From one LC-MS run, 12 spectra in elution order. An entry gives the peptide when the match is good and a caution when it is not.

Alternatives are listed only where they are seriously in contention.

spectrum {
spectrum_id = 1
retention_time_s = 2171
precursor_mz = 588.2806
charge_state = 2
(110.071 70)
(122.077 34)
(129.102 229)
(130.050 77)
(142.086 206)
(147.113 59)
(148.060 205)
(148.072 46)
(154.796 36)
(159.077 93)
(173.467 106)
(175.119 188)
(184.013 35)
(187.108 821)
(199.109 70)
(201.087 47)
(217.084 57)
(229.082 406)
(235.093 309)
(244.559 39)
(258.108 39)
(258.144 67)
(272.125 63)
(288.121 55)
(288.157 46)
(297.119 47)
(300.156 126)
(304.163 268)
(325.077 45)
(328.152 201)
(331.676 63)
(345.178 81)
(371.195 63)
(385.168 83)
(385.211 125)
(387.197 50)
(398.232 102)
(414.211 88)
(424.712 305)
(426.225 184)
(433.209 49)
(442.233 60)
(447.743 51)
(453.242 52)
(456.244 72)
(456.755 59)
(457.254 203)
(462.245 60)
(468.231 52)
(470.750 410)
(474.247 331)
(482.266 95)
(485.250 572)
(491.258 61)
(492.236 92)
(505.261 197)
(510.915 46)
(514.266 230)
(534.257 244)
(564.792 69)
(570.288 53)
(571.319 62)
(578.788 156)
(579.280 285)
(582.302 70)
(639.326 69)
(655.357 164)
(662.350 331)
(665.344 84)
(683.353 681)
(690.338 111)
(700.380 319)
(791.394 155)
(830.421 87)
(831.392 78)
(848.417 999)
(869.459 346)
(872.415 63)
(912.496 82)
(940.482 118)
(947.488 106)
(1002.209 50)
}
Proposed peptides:
1. EPSKAETEER (confidence 90%)
Chemical formula: C47H78N14O21 | Error: +0.0 ppm | Order not fixed by the main ion series: E1-K4, A5-E6
Labelled peaks:
175.12	y1
199.11	a2
304.16	y2
433.21	y3
442.23	b4
534.26	y4
579.28	parent-H2O²⁺
872.42	b8

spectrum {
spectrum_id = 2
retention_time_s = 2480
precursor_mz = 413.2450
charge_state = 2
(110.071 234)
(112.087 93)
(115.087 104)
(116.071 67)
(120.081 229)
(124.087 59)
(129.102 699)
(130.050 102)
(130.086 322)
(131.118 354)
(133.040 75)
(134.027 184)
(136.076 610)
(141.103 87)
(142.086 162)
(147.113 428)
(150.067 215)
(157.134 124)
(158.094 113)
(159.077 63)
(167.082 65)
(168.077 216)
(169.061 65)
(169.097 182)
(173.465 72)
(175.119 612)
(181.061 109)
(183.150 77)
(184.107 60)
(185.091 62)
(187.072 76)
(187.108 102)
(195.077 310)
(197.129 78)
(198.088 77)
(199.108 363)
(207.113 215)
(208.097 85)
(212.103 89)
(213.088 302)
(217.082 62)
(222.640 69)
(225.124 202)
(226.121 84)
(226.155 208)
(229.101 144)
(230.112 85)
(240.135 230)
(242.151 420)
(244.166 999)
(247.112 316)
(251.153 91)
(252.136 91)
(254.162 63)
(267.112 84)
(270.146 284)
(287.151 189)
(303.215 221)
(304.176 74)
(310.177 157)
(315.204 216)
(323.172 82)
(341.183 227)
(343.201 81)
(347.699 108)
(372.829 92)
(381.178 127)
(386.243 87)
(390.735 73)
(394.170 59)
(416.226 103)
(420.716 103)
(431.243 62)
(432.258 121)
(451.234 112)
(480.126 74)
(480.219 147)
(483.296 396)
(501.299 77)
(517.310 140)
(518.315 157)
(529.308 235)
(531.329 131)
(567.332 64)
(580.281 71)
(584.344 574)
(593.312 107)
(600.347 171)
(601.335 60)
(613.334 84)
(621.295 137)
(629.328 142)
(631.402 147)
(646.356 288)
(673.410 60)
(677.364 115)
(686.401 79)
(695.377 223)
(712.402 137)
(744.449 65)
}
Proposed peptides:
1. IQTPAAPK (confidence 99%)
Chemical formula: C37H64N10O11 | Error: -0.2 ppm | Order not fixed by the main ion series: none
Labelled peaks:
129.10	y1-H2O
130.09	y1-NH3
147.11	y1
225.12	b2-NH3
226.16	y2-H2O
240.14	internal-PAA
242.15	b2
244.17	y2
252.14	internal-TPA-H2O
270.15	internal-TPA
315.20	y3
341.18	internal-TPAA
343.20	b3
347.70	y7-H2O²⁺
386.24	y4
483.30	y5
584.34	y6
695.38	y7-NH3
712.40	y7

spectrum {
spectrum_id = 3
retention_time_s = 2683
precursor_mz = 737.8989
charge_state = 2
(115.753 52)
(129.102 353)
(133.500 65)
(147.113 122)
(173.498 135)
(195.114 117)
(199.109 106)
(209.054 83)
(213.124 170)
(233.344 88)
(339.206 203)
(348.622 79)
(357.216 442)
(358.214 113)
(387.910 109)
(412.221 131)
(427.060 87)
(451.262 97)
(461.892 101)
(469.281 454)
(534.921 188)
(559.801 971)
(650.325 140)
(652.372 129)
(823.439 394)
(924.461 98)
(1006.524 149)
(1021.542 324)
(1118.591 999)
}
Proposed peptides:
1. KVEPPTPQEPGPAK (confidence 90%)
Chemical formula: C66H107N17O21 | Error: +0.3 ppm | Order not fixed by the main ion series: K1-E3, P5-T6, P7-E9, P10-A13
Labelled peaks:
129.10	y1-H2O
147.11	y1
195.11	internal-PP
199.11	internal-PT
339.21	b3-H2O
357.22	b3
412.22	y8²⁺
469.28	y5
559.80	y11²⁺
652.37	b6
823.44	y8
1006.52	b9
1021.54	y10
1118.59	y11

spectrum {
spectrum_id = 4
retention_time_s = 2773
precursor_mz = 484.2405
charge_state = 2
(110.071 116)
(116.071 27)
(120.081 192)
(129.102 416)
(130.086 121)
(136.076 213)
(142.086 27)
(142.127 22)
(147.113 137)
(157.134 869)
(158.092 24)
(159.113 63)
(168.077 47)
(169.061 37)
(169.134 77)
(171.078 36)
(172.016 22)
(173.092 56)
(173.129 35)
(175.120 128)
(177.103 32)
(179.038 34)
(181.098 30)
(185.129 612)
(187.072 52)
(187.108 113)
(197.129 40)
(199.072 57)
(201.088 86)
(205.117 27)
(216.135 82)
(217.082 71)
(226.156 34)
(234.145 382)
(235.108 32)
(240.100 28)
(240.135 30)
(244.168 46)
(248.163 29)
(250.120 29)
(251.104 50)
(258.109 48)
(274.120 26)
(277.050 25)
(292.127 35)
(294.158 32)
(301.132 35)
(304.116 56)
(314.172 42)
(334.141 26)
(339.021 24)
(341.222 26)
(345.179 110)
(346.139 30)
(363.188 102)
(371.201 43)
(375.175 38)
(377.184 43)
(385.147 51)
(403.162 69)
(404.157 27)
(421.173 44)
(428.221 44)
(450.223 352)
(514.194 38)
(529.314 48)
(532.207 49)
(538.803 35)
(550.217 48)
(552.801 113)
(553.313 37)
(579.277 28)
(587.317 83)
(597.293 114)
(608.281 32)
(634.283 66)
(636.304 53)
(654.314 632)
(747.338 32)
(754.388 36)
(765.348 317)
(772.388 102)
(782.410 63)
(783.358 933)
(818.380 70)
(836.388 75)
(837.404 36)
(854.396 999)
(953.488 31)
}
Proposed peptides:
1. IAEGFSESK (confidence 99%)
Chemical formula: C42H66N10O16 | Error: +0.6 ppm | Order not fixed by the main ion series: none
Labelled peaks:
120.08	imm F
129.10	y1-H2O
130.09	y1-NH3
147.11	y1
157.13	a2
169.06	internal-EG-H2O
173.09	internal-AE-CO
185.13	b2
187.07	internal-EG
199.07	internal-SE-H2O
201.09	internal-AE
216.14	y2-H2O
217.08	internal-SE
234.15	y2
235.11	internal-FS
240.10	internal-AEG-H2O
258.11	internal-AEG
304.12	internal-SES
314.17	b3
334.14	internal-EGF
345.18	y3-H2O
363.19	y3
371.20	b4
421.17	internal-EGFS
450.22	y4
579.28	y5-H2O
597.29	y5
636.30	y6-H2O
654.31	y6
765.35	y7-H2O
783.36	y7
836.39	y8-H2O
854.40	y8

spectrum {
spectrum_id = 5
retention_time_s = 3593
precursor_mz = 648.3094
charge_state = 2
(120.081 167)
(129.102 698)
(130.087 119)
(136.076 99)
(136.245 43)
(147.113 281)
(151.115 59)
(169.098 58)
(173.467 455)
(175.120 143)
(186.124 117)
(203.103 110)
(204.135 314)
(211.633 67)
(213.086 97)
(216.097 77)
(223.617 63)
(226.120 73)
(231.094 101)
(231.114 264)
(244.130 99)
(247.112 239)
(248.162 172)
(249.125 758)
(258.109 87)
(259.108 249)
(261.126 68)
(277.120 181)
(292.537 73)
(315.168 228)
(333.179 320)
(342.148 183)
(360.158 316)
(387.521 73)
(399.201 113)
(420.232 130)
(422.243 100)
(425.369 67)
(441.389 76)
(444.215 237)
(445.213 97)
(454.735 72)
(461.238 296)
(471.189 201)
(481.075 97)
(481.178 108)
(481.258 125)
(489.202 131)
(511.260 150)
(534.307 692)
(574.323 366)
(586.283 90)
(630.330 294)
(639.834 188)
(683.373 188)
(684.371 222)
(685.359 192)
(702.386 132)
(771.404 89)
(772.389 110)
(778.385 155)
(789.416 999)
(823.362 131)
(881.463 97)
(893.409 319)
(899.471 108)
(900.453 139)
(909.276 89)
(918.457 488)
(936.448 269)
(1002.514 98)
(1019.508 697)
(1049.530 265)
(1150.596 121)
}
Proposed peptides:
1. EFTESQLQEGK (confidence 99%)
Chemical formula: C55H86N14O22 | Error: +0.1 ppm | Order not fixed by the main ion series: E1-F2
Labelled peaks:
120.08	imm F
129.10	y1-H2O
130.09	y1-NH3
147.11	y1
186.12	y2-H2O
204.14	y2
216.10	internal-SQ
249.13	a2
258.11	internal-QE
259.11	b2-H2O
277.12	b2
315.17	y3-H2O
333.18	y3
360.16	b3-H2O
444.22	y4-NH3
461.24	y4
489.20	b4-H2O
574.32	y5
684.37	y6-H2O
685.36	y6-NH3
702.39	y6
771.40	y7-H2O
772.39	y7-NH3
789.42	y7
900.45	y8-H2O
918.46	y8
1019.51	y9

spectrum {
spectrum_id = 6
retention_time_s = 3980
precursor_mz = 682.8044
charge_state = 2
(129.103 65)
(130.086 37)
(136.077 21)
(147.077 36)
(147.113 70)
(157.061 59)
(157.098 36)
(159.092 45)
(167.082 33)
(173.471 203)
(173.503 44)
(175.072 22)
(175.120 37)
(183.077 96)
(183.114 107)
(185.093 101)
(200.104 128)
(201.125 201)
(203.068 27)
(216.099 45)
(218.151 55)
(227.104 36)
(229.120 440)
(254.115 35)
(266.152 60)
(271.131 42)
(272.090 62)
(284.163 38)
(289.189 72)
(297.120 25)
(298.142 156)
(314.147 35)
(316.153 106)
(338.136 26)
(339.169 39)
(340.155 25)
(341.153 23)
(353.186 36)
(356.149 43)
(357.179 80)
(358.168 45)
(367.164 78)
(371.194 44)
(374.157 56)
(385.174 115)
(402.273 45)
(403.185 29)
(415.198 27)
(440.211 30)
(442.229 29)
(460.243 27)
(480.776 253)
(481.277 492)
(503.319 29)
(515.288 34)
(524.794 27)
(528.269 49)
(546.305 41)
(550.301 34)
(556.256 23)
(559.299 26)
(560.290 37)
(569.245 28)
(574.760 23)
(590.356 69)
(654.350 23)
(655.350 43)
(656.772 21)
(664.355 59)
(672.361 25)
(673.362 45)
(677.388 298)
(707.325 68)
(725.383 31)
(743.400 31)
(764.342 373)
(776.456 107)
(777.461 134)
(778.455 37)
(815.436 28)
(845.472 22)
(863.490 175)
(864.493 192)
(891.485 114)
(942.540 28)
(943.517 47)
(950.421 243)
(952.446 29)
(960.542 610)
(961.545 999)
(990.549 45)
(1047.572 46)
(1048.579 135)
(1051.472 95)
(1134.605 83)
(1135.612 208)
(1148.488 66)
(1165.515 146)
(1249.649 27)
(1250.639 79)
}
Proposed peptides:
1. AQNTWGC(cm)GNSLR (confidence 99%)
Chemical formula: C55H85N19O20S | Error: +0.3 ppm | Order not fixed by the main ion series: A1-Q2, G8-L11
Labelled peaks:
159.09	imm W
175.12	y1
183.08	b2-NH3
200.10	b2
297.12	b3-NH3
314.15	b3
374.16	y7-NH3²⁺
415.20	b4
546.31	y5
707.33	y6
764.34	y7
950.42	y8
1051.47	y9
1148.49	y10-NH3
1165.52	y10
Probably co-isolated: LDSSPSVSSTLAAK (2+, m/z 681.86): y1 147.11, y2 218.15, b2 229.12, y3 289.19, b3 316.15, y4 402.27, b4 403.19, y5 503.32, y6 590.36, y7 677.39, y8 776.46, y9 863.49, y10 960.54, y11 1047.57, y12 1134.61

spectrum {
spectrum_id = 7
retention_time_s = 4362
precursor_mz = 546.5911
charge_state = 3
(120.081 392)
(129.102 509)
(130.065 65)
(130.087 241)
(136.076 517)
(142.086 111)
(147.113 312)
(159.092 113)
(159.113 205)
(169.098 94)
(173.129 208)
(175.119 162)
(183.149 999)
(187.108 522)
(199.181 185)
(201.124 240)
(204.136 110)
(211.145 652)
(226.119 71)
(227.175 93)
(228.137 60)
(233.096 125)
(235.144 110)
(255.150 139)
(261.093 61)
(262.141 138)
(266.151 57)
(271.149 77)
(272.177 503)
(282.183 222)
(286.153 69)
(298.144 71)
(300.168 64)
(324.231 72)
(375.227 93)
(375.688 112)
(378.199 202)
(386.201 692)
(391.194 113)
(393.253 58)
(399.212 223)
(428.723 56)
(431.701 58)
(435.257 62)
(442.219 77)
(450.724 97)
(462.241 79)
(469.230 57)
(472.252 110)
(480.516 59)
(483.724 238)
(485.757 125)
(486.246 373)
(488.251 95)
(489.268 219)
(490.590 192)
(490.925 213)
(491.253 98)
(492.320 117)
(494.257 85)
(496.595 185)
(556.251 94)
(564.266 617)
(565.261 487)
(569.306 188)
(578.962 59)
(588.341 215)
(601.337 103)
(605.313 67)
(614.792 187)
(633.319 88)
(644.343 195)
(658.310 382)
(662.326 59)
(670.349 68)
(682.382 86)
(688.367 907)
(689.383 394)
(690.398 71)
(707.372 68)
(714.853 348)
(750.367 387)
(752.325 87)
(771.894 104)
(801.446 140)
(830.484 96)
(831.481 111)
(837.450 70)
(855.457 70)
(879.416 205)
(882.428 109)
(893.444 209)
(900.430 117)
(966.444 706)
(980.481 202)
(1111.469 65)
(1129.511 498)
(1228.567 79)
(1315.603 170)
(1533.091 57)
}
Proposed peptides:
1. APGPSTGDLTGPGPC(cm)PR (confidence 90%)
Chemical formula: C68H108N20O25S | Error: -0.0 ppm | Order not fixed by the main ion series: A1-P2, G7-C15
Labelled peaks:
169.10	b2
175.12	y1
226.12	b3
255.15	y2-NH3
272.18	y2
469.23	y9-H2O²⁺
564.27	y11²⁺
614.79	y12²⁺
658.31	y13²⁺
879.42	b10-H2O
1228.57	y12
1315.60	y13
Probably co-isolated: LSGEAFDINK (2+, m/z 547.28): y1 147.11, b2 201.12, y4 489.27, y6 707.37, y8 893.44, y9 980.48

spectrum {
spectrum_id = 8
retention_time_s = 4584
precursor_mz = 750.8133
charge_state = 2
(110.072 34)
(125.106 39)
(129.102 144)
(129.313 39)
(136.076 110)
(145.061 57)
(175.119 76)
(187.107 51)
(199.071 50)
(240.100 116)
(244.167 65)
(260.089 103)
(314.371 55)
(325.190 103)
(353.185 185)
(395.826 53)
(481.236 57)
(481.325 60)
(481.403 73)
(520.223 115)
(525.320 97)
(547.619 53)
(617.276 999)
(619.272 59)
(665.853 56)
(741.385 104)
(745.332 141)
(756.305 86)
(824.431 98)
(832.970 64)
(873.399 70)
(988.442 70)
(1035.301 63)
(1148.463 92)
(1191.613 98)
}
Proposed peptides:
1. (pyro)-QQIC(cm)NQQPPC(cm)SR (confidence 99%)
Chemical formula: C59H93N19O23S2 | Error: -0.8 ppm | Order not fixed by the main ion series: Q1-Q2, C4-N5, P9-S11
Labelled peaks:
175.12	y1
240.10	b2
325.19	a3
353.19	b3
520.22	y4
617.28	y5
745.33	y6
756.31	b6
873.40	y7
1148.46	y9

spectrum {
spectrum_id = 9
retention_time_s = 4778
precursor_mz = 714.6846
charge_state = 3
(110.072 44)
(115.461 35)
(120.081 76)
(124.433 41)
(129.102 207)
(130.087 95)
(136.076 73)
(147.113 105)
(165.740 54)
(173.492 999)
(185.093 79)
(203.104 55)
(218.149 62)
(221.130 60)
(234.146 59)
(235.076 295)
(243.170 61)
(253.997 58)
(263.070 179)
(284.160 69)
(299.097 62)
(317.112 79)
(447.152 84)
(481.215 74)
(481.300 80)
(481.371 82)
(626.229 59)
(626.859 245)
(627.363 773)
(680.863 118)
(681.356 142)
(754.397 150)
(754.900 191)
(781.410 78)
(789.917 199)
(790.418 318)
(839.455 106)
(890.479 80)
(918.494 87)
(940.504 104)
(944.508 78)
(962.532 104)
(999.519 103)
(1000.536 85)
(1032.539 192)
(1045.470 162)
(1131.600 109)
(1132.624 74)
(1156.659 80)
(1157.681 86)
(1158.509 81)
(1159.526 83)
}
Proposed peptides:
1. TC(cm)TTVAFTQVNSEDKGALAK (confidence 99%)
Chemical formula: C90H148N24O34S | Error: +0.4 ppm | Order not fixed by the main ion series: T1-C2, T8-Q9, S12-L18
Labelled peaks:
120.08	imm F
129.10	y1-H2O
130.09	y1-NH3
147.11	y1
218.15	y2
235.08	a2
263.07	b2
447.15	b4-H2O
680.86	y13²⁺
754.40	y14²⁺
754.90	y14²⁺ 13C
781.41	y15-NH3²⁺
789.92	y15²⁺
790.42	y15²⁺ 13C
839.46	y16²⁺
918.49	y9
940.50	y18²⁺
1032.54	y10
1131.60	y11

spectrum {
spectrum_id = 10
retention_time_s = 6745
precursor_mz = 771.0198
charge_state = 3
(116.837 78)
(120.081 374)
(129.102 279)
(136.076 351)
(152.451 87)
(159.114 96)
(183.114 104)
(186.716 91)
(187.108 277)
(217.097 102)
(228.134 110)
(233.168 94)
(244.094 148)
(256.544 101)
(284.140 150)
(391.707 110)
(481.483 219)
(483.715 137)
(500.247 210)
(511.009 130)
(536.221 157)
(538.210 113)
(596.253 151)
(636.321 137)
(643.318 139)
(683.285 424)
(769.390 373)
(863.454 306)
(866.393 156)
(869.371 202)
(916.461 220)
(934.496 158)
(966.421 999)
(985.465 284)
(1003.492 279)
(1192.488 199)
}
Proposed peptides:
1. KGAQDPTAFSVQDPWFC(cm)EAR (confidence 90%)
Chemical formula: C102H147N27O33S | Error: +0.0 ppm | Order not fixed by the main ion series: K1-D5, P6-A8, V11-D13, C17-R20
Labelled peaks:
120.08	b3-H2O²⁺
159.11	internal-SV-CO
187.11	internal-SV
244.09	internal-QD
284.14	internal-PW
483.72	y7²⁺
500.25	b5
536.22	y4
596.25	y9-H2O²⁺
683.29	y5
769.39	b8
869.37	y6
916.46	b9
966.42	y7
1003.49	b10
1192.49	y9-NH3

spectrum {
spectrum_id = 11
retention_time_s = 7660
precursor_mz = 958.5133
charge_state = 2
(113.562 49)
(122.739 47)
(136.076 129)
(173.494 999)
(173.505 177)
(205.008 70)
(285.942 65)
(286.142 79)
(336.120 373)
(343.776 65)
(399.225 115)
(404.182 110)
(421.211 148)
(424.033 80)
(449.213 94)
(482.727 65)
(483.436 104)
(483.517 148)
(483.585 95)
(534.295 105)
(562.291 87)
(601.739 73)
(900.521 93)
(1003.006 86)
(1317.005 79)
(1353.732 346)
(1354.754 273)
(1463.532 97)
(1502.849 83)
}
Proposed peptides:
1. M(ox)STLLLNLDFGEPPPKK (confidence 60%)
Labelled peaks:
336.12	b3
421.21	a4
449.21	b4
534.30	a5
562.29	b5
1354.75	y12

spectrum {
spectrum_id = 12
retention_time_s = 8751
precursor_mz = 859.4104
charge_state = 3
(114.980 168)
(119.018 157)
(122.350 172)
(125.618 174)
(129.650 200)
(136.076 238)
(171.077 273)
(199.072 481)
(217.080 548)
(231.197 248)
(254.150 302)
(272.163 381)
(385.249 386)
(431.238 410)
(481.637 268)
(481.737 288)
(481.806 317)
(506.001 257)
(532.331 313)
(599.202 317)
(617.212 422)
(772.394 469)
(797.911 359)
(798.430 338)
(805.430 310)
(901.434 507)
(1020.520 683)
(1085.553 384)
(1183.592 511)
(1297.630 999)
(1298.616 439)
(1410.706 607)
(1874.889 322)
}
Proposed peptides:
1. ESSEDSFLSAIINYTNSSTVHFK (confidence 90%)
Chemical formula: C113H170N28O41 | Error: +0.6 ppm | Order not fixed by the main ion series: E1-S2, S3-S9, A10-I11, T15-N16, S17-V20, H21-K23
Labelled peaks:
136.08	imm Y
199.07	b2-H2O
217.08	b2
254.15	internal-LSA-H2O
272.16	internal-LSA
385.25	internal-LSAI
431.24	y3
617.21	b6-H2O
797.91	y14²⁺
805.43	y7
1020.52	y9
1183.59	y10
1297.63	y11
1410.71	y12

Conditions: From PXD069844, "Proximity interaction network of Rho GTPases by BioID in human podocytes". Organism of origin: Homo sapiens. Doxycycline-induced BirA-Rho GTPase, 50 uM biotin 16 h, RIPA lysis, streptavidin pulldown, gel stacking band, trypsin digestion, nanoLC 3 h gradient, Orbitrap Fusion HCD, Mascot search. Experimental condition: material: immortalized podocytes, streptavidin pulldown; treatment: BioID bait Cdc42; genotype: wild type. Cleavage enzyme: trypsin. Mass spectrometer: Orbitrap Fusion.